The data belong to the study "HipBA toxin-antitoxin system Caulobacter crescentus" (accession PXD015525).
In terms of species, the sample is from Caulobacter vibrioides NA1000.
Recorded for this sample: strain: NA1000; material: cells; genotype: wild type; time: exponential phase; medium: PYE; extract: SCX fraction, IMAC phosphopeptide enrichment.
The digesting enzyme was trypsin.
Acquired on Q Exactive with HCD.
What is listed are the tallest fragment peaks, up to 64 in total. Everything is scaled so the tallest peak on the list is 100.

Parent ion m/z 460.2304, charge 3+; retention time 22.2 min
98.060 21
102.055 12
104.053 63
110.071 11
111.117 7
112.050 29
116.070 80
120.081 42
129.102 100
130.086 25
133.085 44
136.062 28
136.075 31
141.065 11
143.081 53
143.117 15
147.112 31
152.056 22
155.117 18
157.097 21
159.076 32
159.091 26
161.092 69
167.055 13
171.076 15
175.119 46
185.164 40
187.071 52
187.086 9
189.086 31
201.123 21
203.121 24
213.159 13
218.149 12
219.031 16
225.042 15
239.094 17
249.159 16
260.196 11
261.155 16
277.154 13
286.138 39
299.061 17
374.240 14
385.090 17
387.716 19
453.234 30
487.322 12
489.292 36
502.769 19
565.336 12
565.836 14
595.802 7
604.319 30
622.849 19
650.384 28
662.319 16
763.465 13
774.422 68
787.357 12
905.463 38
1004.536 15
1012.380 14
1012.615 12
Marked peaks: y1 +R = 175.119 | y3 +WK = 489.292 | y4 +D = 604.319 | y6 +GL = 774.422 | y6^2 = 387.716 | y7 +M = 905.463 | y7^2 = 453.234 | y8 +V = 1004.536 | y8^2 = 502.769 | y10^2 +GE = 595.802 | b2 +ST = 189.086 | b2-H2O = 171.076 | a2 = 161.092 | internal GEV = 286.138 | imm(E) = 102.055 | imm(M) = 104.053 | imm(W) = 159.091
Top hit: STGEVMGLDWKR, very high, 99%
Modifications: none
Formula: C59H95N17O19S
Mass error: -1.2 ppm
Intensity explained: 34%
Backbone bonds with an ion: 7 of 11
From protein: Carbamoyl phosphate synthase large chain (carB, Q9A4D6)
Measured neutral mass: 1377.669 Da